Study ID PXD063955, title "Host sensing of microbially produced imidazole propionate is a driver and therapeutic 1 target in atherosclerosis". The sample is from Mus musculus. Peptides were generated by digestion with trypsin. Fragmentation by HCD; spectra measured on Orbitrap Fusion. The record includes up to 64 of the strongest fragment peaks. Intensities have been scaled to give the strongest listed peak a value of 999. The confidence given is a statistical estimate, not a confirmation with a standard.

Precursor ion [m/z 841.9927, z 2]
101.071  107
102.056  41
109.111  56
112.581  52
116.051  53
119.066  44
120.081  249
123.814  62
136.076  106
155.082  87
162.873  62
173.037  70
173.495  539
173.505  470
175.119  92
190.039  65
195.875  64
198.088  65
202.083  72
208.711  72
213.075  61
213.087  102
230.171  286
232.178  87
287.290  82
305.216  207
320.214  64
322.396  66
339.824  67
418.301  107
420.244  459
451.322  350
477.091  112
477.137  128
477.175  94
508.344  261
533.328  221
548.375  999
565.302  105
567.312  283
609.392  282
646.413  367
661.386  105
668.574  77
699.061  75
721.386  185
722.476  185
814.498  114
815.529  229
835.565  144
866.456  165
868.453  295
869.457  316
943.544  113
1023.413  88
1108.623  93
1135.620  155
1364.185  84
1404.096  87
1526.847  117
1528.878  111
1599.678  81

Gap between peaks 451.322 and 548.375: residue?
Delta = 97.053; match: proline (P) (residue mass 97.053).

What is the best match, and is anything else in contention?
[+304.2071]-DFPGFPGIPK[+304.2071], 0.99

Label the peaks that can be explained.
{"548.375": "y2", "420.244": "b1", "451.322": "y1", "869.457": "b5+i", "868.453": "b5", "567.312": "b2", "120.081": "imm F", "815.529": "y5", "305.216": "cleaved tag", "721.386": "b4", "1135.620": "b8"}
Probably mixed in: [+304.2071]-IDLPAENSNSETIIITGK[+304.2071]/3 at m/z 841.81, with y2 508.344, b2 533.328, y3 609.392, b3 646.413, y4 722.476, b5 814.498, y5 835.565, b6 943.544